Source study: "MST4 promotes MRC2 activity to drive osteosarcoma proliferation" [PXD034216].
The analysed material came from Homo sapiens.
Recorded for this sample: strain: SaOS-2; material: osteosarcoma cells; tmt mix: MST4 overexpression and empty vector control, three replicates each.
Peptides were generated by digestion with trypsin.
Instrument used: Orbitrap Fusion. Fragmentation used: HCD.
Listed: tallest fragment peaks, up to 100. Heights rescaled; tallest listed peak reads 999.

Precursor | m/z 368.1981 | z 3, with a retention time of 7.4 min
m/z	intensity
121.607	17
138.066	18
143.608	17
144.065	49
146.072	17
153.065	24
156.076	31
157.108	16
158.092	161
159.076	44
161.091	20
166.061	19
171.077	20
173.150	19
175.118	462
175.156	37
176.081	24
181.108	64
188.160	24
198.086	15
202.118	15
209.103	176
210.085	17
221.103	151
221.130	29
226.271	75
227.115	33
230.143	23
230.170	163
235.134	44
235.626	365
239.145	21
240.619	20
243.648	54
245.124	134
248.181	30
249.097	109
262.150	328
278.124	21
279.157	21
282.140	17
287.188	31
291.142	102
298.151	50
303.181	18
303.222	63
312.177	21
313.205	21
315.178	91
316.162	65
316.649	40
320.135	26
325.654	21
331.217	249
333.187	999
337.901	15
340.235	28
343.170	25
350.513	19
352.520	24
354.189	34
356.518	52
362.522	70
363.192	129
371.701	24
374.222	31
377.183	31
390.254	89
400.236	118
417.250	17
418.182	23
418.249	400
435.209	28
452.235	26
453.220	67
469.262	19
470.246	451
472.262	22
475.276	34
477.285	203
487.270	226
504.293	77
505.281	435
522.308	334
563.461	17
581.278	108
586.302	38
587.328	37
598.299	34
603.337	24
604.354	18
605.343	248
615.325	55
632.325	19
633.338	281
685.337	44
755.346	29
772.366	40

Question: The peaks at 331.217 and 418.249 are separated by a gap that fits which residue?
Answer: Here the gap is 87.032, a match for serine (S) with its residue mass of 87.032.

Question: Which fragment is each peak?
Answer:
* 157.108 = y1-H2O+
* 158.092 = y1-NH3+
* 159.076 = internal-AS
* 175.118 = y1+
* 181.108 = internal-HA-CO
* 209.103 = internal-HA
* 227.115 = y4-NH3++
* 230.170 = whole tag
* 235.626 = y4++
* 245.124 = y2-NH3+
* 262.150 = y2+
* 291.142 = y5-NH3++
* 303.222 = a1+
* 315.178 = y3-H2O+
* 316.162 = y3-NH3+
* 331.217 = b1+
* 333.187 = y3+
* 343.170 = y6++
* 362.522 = precursor-NH3+++
* 390.254 = a2+
* 400.236 = b2-H2O+
* 418.249 = b2+
* 452.235 = y4-H2O+
* 453.220 = y4-NH3+
* 470.246 = y4+
* 477.285 = a3+
* 487.270 = b3-H2O+
* 505.281 = b3+
* 581.278 = y5-NH3+
* 598.299 = y5+
* 605.343 = a4+
* 615.325 = b4-H2O+
* 633.338 = b4+
* 685.337 = y6+
* 755.346 = y7-NH3+
* 772.366 = y7+

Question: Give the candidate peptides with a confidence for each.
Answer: [TMT6plex]-TSSQHASR
Est. probability: 99%
Other candidates: n/a